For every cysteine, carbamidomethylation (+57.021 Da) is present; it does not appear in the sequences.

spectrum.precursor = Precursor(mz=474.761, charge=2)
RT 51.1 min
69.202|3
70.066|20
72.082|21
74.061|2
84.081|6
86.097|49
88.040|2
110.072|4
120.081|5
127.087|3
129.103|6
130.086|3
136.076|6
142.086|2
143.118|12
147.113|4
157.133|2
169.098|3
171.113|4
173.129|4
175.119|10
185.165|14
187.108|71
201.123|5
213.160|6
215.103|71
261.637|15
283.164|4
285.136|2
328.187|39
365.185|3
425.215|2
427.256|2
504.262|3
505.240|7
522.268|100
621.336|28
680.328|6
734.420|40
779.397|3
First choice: DVLVPSYR
Chance of being right: 98%
Calculated mass: 947.5076 Da; Backbone bonds with an ion: 5 of 7; Observed mass: 947.507 Da
Identified fragments: 70.066 = immonium P; 72.082 = immonium V; 86.097 = immonium L/I; 88.040 = a1; 136.076 = immonium Y; 175.119 = y1; 185.165 = internal-VL-CO; 187.108 = a2; 213.160 = internal-VL; 215.103 = b2; 261.637 = y4++; 328.187 = b3; 425.215 = y3; 427.256 = b4; 504.262 = y4-H2O; 505.240 = y4-NH3; 522.268 = y4; 621.336 = y5; 734.420 = y6

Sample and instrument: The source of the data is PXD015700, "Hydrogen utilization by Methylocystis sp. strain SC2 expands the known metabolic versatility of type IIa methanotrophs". Sample organism: Methylocystis hydrogenophila. Sample conditions: strain: SC2; material: cells. Proteins were subjected to digestion with trypsin. Spectrometer: Q Exactive.